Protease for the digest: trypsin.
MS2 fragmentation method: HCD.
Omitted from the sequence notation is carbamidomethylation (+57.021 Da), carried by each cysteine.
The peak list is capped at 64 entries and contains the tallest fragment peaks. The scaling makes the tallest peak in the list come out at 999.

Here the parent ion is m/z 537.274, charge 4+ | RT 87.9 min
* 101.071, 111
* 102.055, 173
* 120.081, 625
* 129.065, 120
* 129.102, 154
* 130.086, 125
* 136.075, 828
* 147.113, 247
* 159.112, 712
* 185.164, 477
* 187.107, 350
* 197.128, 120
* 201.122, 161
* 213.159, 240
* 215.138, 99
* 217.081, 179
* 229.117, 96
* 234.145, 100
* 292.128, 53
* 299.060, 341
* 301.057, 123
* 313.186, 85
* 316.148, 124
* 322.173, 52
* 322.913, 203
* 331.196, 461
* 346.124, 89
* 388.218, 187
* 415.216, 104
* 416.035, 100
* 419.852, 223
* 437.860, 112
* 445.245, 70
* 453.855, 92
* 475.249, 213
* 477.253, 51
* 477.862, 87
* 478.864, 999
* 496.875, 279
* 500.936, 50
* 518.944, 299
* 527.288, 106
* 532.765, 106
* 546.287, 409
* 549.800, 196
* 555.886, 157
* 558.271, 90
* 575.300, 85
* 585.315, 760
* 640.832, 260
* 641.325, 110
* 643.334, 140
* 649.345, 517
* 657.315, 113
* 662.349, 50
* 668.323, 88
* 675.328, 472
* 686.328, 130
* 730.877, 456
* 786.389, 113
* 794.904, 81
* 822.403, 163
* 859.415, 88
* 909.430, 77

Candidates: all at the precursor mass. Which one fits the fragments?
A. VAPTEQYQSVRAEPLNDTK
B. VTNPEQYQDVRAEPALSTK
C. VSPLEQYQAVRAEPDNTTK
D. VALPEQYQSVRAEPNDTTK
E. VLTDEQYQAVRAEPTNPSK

Which one? E, VLTDEQYQAVRAEPTNPSK. Matched ions (b and y): 1 for A, 2 for B, 3 for C, 2 for D and 16 for E.

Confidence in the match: 99%
Peak identities: 101.071 = immonium Q; 102.055 = immonium E; 129.102 = y1-H2O; 130.086 = y1-NH3; 136.075 = immonium Y; 147.113 = y1; 185.164 = a2; 197.128 = int(LT-H2O); 213.159 = b2; 215.138 = int(LT); 217.081 = int(TD); 234.145 = y2; 292.128 = int(QY); 313.186 = y3-H2O; 322.173 = y6^2+; 331.196 = y3; 346.124 = int(TDE); 445.245 = y4; 532.765 = parent-H2O^4+; 546.287 = y5; 549.800 = y10^2+; 558.271 = b5; 585.315 = y11^2+; 640.832 = y12-NH3^2+; 643.334 = y6; 649.345 = y12^2+; 668.323 = b6-H2O; 686.328 = b6; 730.877 = y13^2+; 786.389 = y14-NH3^2+; 794.904 = y14^2+; 859.415 = y15^2+